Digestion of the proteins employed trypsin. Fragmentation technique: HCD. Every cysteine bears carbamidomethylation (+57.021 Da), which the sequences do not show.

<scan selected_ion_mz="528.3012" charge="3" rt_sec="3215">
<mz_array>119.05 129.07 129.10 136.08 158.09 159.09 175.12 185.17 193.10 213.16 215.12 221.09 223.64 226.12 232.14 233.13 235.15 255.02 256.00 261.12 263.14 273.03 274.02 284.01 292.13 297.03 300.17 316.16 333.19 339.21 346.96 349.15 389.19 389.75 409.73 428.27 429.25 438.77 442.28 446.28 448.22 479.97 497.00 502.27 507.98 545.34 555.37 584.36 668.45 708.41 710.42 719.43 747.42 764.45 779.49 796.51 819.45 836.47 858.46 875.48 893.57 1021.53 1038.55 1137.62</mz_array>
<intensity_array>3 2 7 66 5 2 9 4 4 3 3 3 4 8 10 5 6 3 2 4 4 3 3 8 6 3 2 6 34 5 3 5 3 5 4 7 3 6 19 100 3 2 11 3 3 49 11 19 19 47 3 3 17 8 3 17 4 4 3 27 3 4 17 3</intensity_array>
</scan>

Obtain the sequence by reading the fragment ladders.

For the precursor at m/z 528.3012 in charge state 3+, the neutral mass is 1581.882 Da.

y-ion series, C-terminus onward, starting at 19.018 (water plus a proton):
y1 175.12: +156.10 = R
y2 232.14: +57.02 = G
y3 333.19: +101.05 = T
y4 446.28: +113.09 = L/I
y5 545.34: +99.06 = V
y6 708.41: +163.07 = Y
y7 836.47: +128.06 = Q
From the final y ion to the whole peptide (MH+): 746.42 = an unassigned stretch

b ladder, starting at 1.007 for a proton, read from the N-terminus:
b ion 428.27: +427.26 = an unassigned stretch
b ion 584.36: +156.09 = a gap consistent with R, or G + V
b ion 747.42: +163.06 = Y
b ion 875.48: +128.06 = Q
b ion 1038.55: +163.07 = Y
b ion 1137.62: +99.07 = V

Combined: {427.26}{156.09}YQYVLTGR. These steps give only the mass of each gap. L = Leu or Ile.

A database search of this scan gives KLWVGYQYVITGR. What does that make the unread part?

KLW accounts for the 427.26 gap (calc. 427.258).
VG accounts for the 156.09 gap (calc. 156.090).
The whole peptide comes to 1581.867 Da, against 1581.882 measured.

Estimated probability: 0.99
Explained peaks:
446.28 y4
136.08 imm(Y)
545.34 y5
708.41 y6
333.19 y3
875.48 b7
584.36 b5
747.42 b6
1038.55 b8
232.14 y2
175.12 y1
428.27 b3
235.15 internal YV-28
316.16 y3-17
292.13 internal YQ
349.15 internal GYQ
158.09 y1-17
193.10 internal GY-28
223.64 y4^2+
409.73 y7-18^2+
836.47 y7
263.14 internal YV
185.17 internal VI-28
819.45 y7-17
1021.53 b8-17
429.25 y4-17
221.09 internal GY
1137.62 b9
858.46 b7-17
719.43 a6
215.12 y2-17
213.16 internal VI
448.22 internal VGYQ
300.17 internal LW
159.09 imm(W)